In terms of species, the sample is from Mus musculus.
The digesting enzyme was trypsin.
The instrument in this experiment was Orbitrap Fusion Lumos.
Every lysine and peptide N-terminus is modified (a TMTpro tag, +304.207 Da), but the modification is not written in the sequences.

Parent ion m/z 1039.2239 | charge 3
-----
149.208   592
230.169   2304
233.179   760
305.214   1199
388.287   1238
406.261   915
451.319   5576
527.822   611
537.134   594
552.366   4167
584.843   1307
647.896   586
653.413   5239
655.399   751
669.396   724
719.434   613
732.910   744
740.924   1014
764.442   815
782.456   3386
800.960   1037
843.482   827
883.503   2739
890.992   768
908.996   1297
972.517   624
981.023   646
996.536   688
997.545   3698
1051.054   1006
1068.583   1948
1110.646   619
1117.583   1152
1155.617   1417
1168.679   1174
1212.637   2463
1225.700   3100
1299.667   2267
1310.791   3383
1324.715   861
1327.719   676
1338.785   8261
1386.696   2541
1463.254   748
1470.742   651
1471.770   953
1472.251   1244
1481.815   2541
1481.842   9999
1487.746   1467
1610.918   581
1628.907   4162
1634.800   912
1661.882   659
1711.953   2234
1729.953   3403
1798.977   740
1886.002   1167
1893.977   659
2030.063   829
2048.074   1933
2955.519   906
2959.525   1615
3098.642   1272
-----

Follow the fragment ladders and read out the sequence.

At charge 3+, a precursor m/z of 1039.2239 gives a neutral mass of 3114.650 Da.

We read the y series from the C-terminus, starting from water plus a proton (19.018):
y1 451.319: +432.301 = K(+304.21)
y2 552.366: +101.047 = T
y3 653.413: +101.047 = T
y4 782.456: +129.043 = E
y5 883.503: +101.047 = T
y6 997.545: +114.042 = N
y7 1068.583: +71.038 = A
y8 1155.617: +87.034 = S
y9 1212.637: +57.020 = G
y10 1299.667: +87.030 = S
y11 1386.696: +87.029 = S
y12 1487.746: +101.050 = T
The gap from the last y ion to the whole peptide (MH+) is 1627.91, which corresponds to a gap, not read here

The b ladder begins at 1.007 (a proton) and is read from the N-terminus:
b1 406.261: +405.254 = T with the terminal +304.21
b? 1168.679: +762.418 = a gap, not read here
b? 1225.700: +57.021 = G
b? 1338.785: +113.085 = L/I
b? 1481.842: +143.057 = E(+14.02)
b? 1628.907: +147.065 = F
b? 1729.953: +101.046 = T
b? 2048.074: +318.121 = a gap, not read here

From these steps alone: T[762.418 Da]GLE(+14.02)FTSSGSANTETTK. Read L as L or I.

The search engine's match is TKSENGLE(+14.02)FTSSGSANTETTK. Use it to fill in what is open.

Gap 762.418 -> K(+304.21)SEN (762.420)
Calculated mass 3114.650 Da; observed 3114.650 Da.

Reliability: 0.90
Fragment annotation: [(305.214, "intact tag"), (406.261, "b1"), (451.319, "y1"), (527.822, "b4^2"), (552.366, "y2"), (584.843, "b5^2"), (653.413, "y3"), (732.910, "b8-17^2"), (764.442, "y4-18"), (782.456, "y4"), (883.503, "y5"), (908.996, "b11^2"), (972.517, "b13-17^2"), (981.023, "b13^2"), (997.545, "y6"), (1051.054, "b15-18^2"), (1068.583, "y7"), (1155.617, "y8"), (1168.679, "b5"), (1212.637, "y9"), (1225.700, "b6"), (1299.667, "y10"), (1310.791, "a7"), (1338.785, "b7"), (1386.696, "y11"), (1481.842, "b8"), (1487.746, "y12"), (1628.907, "b9"), (1711.953, "b10-18"), (1729.953, "b10"), (1798.977, "b11-18"), (1886.002, "b12-18"), (2030.063, "b14-18"), (2048.074, "b14")]